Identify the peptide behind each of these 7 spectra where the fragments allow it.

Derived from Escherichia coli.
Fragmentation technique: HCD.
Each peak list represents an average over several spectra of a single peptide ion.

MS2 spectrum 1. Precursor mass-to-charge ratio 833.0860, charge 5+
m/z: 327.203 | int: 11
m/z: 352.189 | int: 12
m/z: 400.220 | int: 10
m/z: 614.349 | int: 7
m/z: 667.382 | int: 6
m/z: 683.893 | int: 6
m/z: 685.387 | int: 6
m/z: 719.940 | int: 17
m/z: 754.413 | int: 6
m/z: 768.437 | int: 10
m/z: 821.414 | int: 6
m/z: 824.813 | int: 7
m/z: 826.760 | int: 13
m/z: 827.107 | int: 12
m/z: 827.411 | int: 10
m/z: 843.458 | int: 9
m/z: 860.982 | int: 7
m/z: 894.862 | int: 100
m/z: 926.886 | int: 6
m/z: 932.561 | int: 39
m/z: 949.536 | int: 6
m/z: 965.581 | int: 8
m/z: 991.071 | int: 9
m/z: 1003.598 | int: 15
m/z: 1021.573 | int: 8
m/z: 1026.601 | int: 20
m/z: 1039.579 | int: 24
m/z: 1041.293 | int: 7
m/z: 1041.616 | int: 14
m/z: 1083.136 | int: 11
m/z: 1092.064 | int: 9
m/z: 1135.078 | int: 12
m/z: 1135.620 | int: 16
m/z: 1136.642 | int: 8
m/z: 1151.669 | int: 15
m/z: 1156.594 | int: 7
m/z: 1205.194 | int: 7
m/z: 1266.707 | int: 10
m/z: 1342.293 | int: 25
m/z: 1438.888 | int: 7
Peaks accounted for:
y25 3+	894.862
y26 3+	932.561
b12	1039.579
y19 2+	1026.601
y13 2+	719.940
y21 2+	1151.669
y29 3+	1041.616
y20 2+	1083.136
b5	400.220
y18 2+	991.071
b10	843.458
b12-H2O	1021.573
y27 3+	965.581
b7	614.349
y23 3+	824.813
y13	1438.888
b8	685.387
b8-H2O	667.382
Shortlist:
  LGSAALTATGPVLN(deam)VLPLGIHIAAQETLPELATRLAAQLKK, probable, 90%
PTMs: deamidation on N14 | Chemical formula: C188H322N50O55 | Protein: Enterobactin synthase component F (entF, P11454) | Position in protein: 279-319 | Taxon: Escherichia coli

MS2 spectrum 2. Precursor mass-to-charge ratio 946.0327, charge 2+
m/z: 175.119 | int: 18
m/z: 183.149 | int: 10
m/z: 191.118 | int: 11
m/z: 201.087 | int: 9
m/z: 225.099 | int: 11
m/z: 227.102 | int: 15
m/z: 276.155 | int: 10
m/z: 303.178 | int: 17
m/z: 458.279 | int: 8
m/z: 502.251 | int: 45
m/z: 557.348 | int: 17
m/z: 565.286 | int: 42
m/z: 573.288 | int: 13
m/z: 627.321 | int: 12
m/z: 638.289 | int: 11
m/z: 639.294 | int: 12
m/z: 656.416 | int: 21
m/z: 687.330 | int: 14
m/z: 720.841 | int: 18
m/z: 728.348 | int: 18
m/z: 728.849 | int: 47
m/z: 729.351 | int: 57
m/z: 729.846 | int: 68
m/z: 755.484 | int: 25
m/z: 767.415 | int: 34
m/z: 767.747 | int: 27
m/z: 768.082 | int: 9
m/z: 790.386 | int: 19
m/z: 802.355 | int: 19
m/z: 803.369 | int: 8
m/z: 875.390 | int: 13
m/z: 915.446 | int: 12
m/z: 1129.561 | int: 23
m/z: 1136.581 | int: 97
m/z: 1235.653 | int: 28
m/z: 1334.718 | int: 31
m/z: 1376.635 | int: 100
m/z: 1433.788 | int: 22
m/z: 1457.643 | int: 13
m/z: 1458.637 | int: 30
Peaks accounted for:
y11	1136.581
y13	1334.718
y12	1235.653
b7	755.484
y14	1433.788
b6	656.416
y1	175.119
b5	557.348
b4	458.279
Shortlist:
  KVMVVVVPEHGGALKGDR, probable, 90%
PTMs: none | Chemical formula: C83H143N25O23S | Protein: Cellulose biosynthesis protein BcsG (bcsG, P37659) | Position in protein: 434-451 | Taxon: Escherichia coli

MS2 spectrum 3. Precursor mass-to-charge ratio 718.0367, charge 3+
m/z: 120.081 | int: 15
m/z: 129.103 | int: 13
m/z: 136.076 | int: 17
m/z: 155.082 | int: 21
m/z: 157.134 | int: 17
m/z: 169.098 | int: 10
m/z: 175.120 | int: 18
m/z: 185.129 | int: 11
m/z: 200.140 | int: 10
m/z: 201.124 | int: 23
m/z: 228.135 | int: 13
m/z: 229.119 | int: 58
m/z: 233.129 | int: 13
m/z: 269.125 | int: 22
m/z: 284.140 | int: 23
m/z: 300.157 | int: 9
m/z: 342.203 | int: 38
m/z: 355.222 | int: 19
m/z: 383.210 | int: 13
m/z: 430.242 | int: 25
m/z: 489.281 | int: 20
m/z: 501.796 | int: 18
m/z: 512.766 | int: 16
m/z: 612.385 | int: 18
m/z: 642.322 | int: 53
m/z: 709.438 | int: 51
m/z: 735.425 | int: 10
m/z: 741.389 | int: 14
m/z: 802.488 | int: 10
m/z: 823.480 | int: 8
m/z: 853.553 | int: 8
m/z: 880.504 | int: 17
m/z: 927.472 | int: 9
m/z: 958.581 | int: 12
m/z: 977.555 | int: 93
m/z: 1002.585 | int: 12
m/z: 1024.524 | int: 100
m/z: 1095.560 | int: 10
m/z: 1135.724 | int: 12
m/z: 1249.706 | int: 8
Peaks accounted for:
b2	229.119
y6	709.438
a2	201.124
y6 2+	355.222
y1	175.120
y5	612.385
b3	300.157
Shortlist:
  LDAEGETMLTIPGN(deam)PPNLLR, probable, 90%
PTMs: deamidation on N14 | Chemical formula: C93H154N24O32S | Protein: Oligopeptide transport ATP-binding protein OppD (oppD, P76027) | Position in protein: 275-294 | Taxon: Escherichia coli

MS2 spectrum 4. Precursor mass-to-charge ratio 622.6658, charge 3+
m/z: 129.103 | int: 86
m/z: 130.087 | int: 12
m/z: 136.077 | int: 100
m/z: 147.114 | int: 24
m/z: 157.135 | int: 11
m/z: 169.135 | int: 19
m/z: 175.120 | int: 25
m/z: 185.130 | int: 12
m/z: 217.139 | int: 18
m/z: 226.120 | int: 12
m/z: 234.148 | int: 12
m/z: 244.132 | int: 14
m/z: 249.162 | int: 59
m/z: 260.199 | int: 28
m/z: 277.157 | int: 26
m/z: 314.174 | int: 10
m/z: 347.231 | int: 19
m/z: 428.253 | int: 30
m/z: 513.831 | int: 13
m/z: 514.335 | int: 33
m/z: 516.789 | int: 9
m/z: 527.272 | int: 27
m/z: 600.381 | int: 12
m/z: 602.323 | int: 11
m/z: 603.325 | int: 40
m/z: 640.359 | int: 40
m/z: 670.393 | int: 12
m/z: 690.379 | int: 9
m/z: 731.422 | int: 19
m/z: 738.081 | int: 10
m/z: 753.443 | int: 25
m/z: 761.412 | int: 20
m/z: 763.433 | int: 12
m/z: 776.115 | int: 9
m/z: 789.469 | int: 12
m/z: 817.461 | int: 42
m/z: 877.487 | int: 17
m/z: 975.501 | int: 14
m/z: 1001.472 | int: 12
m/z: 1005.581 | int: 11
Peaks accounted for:
y7	603.325
y1	175.120
y8	731.422
b2	185.130
b4 2+	226.120
a2	157.135
b3	314.174
Shortlist:
  LAEHNLDASAIKGTGVGGR, probable, 90%
PTMs: none | Chemical formula: C78H132N26O27 | Protein: Dihydrolipoyllysine-residue succinyltransferase component of 2-oxoglutarate dehydrogenase complex (sucB, P0AFG6) | Position in protein: 122-140 | Taxon: Escherichia coli

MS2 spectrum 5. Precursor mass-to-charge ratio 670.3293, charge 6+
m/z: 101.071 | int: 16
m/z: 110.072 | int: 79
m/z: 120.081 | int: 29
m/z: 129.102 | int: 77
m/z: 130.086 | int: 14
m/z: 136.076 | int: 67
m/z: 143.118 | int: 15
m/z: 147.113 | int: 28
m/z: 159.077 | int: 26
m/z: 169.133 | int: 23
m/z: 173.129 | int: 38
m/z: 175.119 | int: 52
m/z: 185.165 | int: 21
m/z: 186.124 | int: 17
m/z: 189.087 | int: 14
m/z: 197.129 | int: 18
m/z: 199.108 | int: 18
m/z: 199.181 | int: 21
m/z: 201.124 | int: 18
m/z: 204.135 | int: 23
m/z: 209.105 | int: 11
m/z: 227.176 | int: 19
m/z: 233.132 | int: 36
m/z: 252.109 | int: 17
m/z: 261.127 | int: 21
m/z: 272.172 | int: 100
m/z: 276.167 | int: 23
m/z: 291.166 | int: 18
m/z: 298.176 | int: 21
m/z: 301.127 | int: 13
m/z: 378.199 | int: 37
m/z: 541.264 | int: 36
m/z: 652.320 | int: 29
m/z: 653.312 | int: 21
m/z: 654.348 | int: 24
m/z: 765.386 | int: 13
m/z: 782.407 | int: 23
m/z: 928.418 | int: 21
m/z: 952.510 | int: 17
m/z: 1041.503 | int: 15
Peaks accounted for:
y1-H2O	129.102
imm Y	136.076
y4	378.199
y5	541.264
y1	147.113
y6	654.348
y2	204.135
y7	782.407
a2	199.181
b2	227.176
y3	291.166
y9	952.510
y2-H2O	186.124
imm Q	101.071
y1-NH3	130.086
y7-NH3	765.386
Shortlist:
  LLAGGTMNNLGGEDSDTIVEN(deam)GSIYRLGTDGLQLYSSGK, possible, 40%
  LLAGGTMN(deam)NLGGEDSDTIVENGSIYRLGTDGLQLYSSGK, unlikely, 10%
  LLAGGTMNN(deam)LGGEDSDTIVENGSIYRLGTDGLQLYSSGK, unlikely, 10%

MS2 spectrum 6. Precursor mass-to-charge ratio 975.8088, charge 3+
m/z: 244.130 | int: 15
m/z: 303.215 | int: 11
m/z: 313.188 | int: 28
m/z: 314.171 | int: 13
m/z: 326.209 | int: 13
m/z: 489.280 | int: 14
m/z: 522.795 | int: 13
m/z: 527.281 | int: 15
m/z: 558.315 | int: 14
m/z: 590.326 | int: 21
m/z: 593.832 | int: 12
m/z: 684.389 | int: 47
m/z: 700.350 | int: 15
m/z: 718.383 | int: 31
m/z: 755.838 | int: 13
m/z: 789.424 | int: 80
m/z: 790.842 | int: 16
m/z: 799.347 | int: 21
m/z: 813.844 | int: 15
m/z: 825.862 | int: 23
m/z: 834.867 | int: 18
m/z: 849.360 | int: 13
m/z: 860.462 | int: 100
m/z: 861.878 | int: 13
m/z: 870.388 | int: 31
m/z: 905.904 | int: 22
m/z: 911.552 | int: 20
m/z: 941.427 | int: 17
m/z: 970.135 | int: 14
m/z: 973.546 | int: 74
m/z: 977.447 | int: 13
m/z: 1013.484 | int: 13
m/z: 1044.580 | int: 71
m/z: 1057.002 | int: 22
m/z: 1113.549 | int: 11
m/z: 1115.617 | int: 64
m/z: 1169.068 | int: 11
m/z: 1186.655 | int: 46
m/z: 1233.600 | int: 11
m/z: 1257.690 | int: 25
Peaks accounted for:
y8	860.462
y7	789.424
y9	973.546
y10	1044.580
y11	1115.617
y12	1186.655
b16 2+	870.388
y6	718.383
b3	313.188
y13	1257.690
b15-H2O 2+	825.862
b17 2+	905.904
y21 2+	1057.002
b14 2+	799.347
y5	590.326
b15 2+	834.867
b18 2+	941.427
b14-NH3 2+	790.842
b6	700.350
prec-NH3 3+	970.135
y4	489.280
y11 2+	558.315
y10 2+	522.795
y20 2+	1013.484
b13 2+	755.838
b16-NH3 2+	861.878
y12 2+	593.832
y2	303.215
y23-NH3 2+	1169.068
y22 2+	1113.549
Shortlist:
  LAQMQQLSHQDDDSAAAAALAAQTGERK, confident, 99%
PTMs: none | Chemical formula: C119H197N39O45S | Protein: Protein translocase subunit SecA (secA, P10408) | Position in protein: 851-878 | Taxon: Escherichia coli

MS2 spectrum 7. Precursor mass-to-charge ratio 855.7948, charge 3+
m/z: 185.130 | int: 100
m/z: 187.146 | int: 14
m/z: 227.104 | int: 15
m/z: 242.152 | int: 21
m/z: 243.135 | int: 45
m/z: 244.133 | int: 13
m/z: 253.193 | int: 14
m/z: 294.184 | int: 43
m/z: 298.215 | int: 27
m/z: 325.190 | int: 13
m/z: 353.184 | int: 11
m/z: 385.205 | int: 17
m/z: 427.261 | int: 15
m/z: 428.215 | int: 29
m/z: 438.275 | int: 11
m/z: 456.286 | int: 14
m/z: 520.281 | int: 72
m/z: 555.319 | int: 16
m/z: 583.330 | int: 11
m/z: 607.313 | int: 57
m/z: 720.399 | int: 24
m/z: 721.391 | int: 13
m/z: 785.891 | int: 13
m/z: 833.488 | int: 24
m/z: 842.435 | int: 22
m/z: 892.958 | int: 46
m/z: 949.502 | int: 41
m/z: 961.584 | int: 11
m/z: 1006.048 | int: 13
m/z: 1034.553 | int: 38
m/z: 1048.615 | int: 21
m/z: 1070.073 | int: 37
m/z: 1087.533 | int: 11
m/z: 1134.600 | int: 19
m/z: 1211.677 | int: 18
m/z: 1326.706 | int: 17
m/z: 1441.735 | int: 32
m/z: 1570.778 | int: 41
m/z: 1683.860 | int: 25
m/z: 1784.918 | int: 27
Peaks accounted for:
b2	185.130
y4	520.281
y5	607.313
y15 2+	892.958
internal-LE	243.135
y2	294.184
y16 2+	949.502
y13	1570.778
y18 2+	1034.553
y19 2+	1070.073
y12	1441.735
b3	298.215
y15	1784.918
y14	1683.860
y6	720.399
y7	833.488
y14 2+	842.435
internal-AGL	242.152
y9	1048.615
y20 2+	1134.600
y10	1211.677
internal-ALEA	385.205
y11	1326.706
b6	555.319
internal-PE	227.104
b4	427.261
y13 2+	785.891
y6 isotope	721.391
y17 2+	1006.048
y8	961.584
Shortlist:
  LALEAGLLTLEDDYSKLLSPEFK, confident, 99%
PTMs: none | Chemical formula: C118H189N25O38